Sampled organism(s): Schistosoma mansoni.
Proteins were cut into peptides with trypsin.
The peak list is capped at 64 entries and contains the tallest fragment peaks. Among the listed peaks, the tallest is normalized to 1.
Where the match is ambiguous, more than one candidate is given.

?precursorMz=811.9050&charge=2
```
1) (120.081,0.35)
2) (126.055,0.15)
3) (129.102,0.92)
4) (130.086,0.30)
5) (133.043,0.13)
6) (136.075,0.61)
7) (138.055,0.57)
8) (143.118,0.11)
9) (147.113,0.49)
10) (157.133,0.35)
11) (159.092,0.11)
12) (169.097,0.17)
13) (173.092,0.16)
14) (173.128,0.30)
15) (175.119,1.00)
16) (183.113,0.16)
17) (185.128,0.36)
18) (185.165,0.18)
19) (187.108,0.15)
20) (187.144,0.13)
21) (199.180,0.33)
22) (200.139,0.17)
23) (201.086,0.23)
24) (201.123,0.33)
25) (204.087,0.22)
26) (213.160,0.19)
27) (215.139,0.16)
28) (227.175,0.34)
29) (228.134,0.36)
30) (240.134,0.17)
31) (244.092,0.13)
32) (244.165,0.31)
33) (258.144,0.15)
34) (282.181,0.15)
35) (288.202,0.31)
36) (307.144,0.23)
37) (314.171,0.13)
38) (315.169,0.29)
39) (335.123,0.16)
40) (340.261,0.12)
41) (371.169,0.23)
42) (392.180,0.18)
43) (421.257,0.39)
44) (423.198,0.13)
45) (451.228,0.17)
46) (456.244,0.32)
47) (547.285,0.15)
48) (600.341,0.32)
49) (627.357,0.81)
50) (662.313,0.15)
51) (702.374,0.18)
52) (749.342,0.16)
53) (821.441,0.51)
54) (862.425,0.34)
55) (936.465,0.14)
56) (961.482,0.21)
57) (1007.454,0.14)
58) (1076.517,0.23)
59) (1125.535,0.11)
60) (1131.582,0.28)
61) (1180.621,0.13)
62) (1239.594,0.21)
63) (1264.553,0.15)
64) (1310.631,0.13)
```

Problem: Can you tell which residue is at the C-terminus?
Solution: That is arginine (R).

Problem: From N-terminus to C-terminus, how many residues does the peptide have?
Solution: 14 residues in total.

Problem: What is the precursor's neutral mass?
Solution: Computed: 1621.795 Da. Method: (m/z − 1.00728) × 2.

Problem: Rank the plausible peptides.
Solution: VSISNWDGHPNQLR (prob. 0.99)

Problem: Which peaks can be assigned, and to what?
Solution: 159.09 is imm. W; 169.10 is b2-H2O+; 175.12 is y1+; 187.11 is b2+; 282.18 is b3-H2O+; 288.20 is y2+; 315.17 is int ISN; 627.36 is y5+; 662.31 is y11++; 821.44 is y7+; 936.47 is y8+

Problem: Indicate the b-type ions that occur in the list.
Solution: b2.

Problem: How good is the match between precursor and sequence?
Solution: The expected m/z is 811.9053, making the error -0.4 ppm.